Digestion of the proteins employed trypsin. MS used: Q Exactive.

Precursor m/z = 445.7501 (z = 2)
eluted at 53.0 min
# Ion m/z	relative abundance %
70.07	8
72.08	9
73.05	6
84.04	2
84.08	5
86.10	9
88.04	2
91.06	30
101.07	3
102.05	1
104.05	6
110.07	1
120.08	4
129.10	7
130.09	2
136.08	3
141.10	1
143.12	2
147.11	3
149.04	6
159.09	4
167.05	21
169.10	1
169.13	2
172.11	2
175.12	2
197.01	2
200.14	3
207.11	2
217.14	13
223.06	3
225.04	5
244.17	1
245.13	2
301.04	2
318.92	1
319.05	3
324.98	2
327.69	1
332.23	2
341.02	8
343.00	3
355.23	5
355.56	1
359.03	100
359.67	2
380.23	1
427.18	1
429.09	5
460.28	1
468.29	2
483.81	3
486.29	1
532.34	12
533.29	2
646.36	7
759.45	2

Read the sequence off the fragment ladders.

For the precursor at m/z 445.7501 in charge state 2+, the neutral mass is 889.486 Da.

Reading the y ions from the C-terminus, with water plus a proton (19.018) as the start:
y1 147.11: +128.09 = K
y3 332.23: +185.12 = a gap (could be G + K, in either order)
y4 460.28: +128.05 = Q
y5 646.36: +186.08 = W
y6 759.45: +113.09 = L/I
Gap between the last y ion and the whole peptide (MH+): 131.04 = M

From these steps alone: MLWQ{185.12}K. L = Leu or Ile.

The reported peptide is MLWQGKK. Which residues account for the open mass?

The gap of 185.12 is GK, calculated 185.116.
Whole peptide: calculated 889.484 Da, measured 889.486.

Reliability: 98%
Marked peaks:
mz,ion
147.11,y1
332.23,y3
460.28,y4
646.36,y5
759.45,y6
380.23,y6 2+
245.13,b2
129.10,y1-H2O
130.09,y1-NH3
217.14,a2
84.04,immonium Q-NH3
84.08,immonium K-NH3
86.10,immonium L/I
101.07,immonium Q
104.05,immonium M
159.09,immonium W